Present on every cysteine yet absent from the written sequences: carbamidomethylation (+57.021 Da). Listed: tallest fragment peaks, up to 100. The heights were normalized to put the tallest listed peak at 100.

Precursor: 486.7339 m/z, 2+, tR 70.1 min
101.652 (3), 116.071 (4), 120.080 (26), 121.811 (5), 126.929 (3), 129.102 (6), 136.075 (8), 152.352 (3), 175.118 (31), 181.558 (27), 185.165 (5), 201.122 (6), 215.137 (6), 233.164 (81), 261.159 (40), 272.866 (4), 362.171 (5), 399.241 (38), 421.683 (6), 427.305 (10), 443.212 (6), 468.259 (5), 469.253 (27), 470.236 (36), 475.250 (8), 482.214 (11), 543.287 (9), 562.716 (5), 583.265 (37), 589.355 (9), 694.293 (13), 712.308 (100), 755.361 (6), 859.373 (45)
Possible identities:
1) IFETFCR (prob. 99%)
Modifications: only the fixed ones
Precursor error: -0.2 ppm
Share of listed intensity explained: 61%
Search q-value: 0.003
Source protein: Eukaryotic translation initiation factor 3 subunit E (Eif3e, P60229)
Taxon: Mus musculus
Measured neutral mass: 971.453 Da
Ions assigned: immonium F at 120.080; y1+ at 175.118; a2+ at 233.164; b2+ at 261.159; y6-NH3++ at 421.683; y3+ at 482.214; y4+ at 583.265; y5-H2O+ at 694.293; y5+ at 712.308; y6+ at 859.373

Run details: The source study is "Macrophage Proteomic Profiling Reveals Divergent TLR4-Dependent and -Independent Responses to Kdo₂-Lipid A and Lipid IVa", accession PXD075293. The sample is from Mus musculus. Immortalized mouse bone-marrow-derived macrophages were stimulated with hexa-acylated Kdo2-lipid A or tetra-acylated lipid IVa extracellularly, by transfection, or by Pam3CSK4 priming followed by transfection (non-canonical inflammasome stimulation), and profiled by label-free proteomics. These runs are a pilot comparing acyloxyacyl hydrolase (AOAH) knockout and wild-type macrophages under double stimulation with Kdo2-lipid A. Experimental condition: strain: immortalized bone-marrow-derived macrophages (iBMDM); material: cells; genotype: AOAH knockout; treatment: Pam3CSK4 priming then transfected Kdo2-lipid A (double stimulation); time: 6 h priming then 24 h transfection. The protease here was trypsin. Mass spectrometer LTQ Orbitrap Elite, fragmentation HCD.